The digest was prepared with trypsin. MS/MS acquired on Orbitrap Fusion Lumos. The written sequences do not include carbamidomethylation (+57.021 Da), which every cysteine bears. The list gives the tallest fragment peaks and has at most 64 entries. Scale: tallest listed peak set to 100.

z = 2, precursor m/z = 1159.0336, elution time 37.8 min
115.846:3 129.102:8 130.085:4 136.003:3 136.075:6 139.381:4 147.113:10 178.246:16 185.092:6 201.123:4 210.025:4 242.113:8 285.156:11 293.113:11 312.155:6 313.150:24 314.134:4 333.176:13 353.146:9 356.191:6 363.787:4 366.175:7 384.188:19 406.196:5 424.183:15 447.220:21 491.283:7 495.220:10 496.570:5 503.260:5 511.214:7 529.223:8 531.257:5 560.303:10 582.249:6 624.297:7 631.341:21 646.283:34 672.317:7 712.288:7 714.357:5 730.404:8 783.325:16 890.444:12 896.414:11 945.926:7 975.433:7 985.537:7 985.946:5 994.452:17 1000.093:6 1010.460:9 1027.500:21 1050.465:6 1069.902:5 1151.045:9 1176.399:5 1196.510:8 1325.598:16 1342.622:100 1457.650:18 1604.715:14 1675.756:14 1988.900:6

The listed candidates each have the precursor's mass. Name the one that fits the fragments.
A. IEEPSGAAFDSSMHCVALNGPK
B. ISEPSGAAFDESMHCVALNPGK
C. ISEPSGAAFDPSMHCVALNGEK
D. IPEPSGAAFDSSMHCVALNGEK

C (ISEPSGAAFDPSMHCVALNGEK).

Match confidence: firm
Fragment matches: 147.113: y_1, 333.176: y_3, 447.220: y_4, 560.303: y_5, 631.341: y_6, 730.404: y_7, 890.444: y_8, 1027.500: y_9, 1342.622: y_12, 1457.650: y_13, 1604.715: y_14, 1675.756: y_15, 945.926: y_18++, 994.452: y_19++, 201.123: b_2, 975.433: b_10, 129.102: y_1-H2O, 130.085: y_1-NH3, 1325.598: y_12-NH3, 985.946: y_19-NH3++, 1050.465: y_20-NH3++, 312.155: b_3-H2O, 624.297: b_7-H2O, 185.092: int. PS, 242.113: int. PSG, 285.156: int. LNG, 313.150: int. PSGA, 314.134: int. SEP, 356.191: int. ALNG, 384.188: int. PSGAA, 531.257: int. PSGAAF, 712.288: int. PSMHCV